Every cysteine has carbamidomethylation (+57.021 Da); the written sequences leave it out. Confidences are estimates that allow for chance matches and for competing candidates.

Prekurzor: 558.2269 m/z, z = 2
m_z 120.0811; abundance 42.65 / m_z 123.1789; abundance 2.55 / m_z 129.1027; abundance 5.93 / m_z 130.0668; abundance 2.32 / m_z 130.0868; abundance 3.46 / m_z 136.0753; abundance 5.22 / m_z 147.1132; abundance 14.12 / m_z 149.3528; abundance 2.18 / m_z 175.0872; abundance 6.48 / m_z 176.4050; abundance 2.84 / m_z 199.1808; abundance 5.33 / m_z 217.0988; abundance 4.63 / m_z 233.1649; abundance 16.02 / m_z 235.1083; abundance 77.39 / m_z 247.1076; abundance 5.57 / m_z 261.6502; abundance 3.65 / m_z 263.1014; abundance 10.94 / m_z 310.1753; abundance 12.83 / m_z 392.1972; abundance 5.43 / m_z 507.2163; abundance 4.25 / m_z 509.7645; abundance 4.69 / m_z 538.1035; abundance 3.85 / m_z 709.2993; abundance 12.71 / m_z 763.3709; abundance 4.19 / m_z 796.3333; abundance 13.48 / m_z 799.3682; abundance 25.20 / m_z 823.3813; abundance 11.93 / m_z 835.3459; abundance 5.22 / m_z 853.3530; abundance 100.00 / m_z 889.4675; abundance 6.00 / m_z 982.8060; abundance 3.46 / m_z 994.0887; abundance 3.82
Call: DFGSWDNM[+15.9949]K
How sure: 65%
Lower-ranked matches: DFGSW[+15.9949]DNMK, probability 35%
Positional isomers that this scan does not fully resolve.
Precursor neutral mass: 1114.439 Da
Peak identities for the leading candidate: immonium F (120.0811); y1-H2O (129.1027); y1-NH3 (130.0868); y1 (147.1132); a2 (235.1083); b2 (263.1014); y5 (709.2993); y6 (796.3333); y7-H2O (835.3459); y7 (853.3530)

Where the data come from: Species listed for the study: Spodoptera frugiperda and Trichoplusia ni. The sample: strain: High Five; material: cells; extract: tryptic peptides, high pH reversed-phase prefractionated; method: MaxQuant Andromeda peak list, HCD FTMS. Digestion of the proteins employed trypsin. Fragments with a clear isotope pattern were recalculated as singly charged ions.